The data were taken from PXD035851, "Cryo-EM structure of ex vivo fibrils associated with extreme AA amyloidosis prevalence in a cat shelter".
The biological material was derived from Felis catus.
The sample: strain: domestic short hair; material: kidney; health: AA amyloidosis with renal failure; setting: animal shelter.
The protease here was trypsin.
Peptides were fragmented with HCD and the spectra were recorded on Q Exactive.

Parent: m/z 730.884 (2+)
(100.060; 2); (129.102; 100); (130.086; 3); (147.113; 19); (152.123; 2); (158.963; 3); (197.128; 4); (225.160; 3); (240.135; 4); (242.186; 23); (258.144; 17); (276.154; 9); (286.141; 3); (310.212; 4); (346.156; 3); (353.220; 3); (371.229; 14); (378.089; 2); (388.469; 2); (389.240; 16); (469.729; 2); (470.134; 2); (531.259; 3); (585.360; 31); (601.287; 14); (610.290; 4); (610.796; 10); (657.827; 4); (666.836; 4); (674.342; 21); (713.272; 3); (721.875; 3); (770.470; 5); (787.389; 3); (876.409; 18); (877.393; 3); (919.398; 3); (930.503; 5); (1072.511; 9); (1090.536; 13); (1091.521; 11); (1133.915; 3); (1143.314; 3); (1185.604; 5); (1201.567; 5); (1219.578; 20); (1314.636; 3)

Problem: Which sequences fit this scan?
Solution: LKEC(cam)C(cam)GKPVLEK, probability 99%

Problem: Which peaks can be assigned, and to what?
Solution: y1-H2O 129.102 | y5 585.360 | b2 242.186 | y11^2 674.342 | y10 1219.578 | y1 147.113 | b7 876.409 | y2-H2O 258.144 | y3 389.240 | b3 371.229 | y10-H2O^2 601.287 | y9 1090.536 | b9 1072.511 | y2 276.154 | y7 770.470 | y8 930.503 | y10-H2O 1201.567 | b10 1185.604 | b11^2 657.827 | y10^2 610.290 | int. PVL 310.212 | int. PV 197.128 | b11 1314.636 | precursor-H2O^2 721.875 | int. C(cam)GK 346.156 | b2-NH3 225.160 | b4 531.259 | b3-H2O 353.220 | y1-NH3 130.086 | int. C(cam)C(cam)G 378.089

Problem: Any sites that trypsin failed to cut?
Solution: No cut occurred after K2, so the count is 1.

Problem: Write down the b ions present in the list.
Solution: b2, b3, b4, b7, b9, b10 and b11.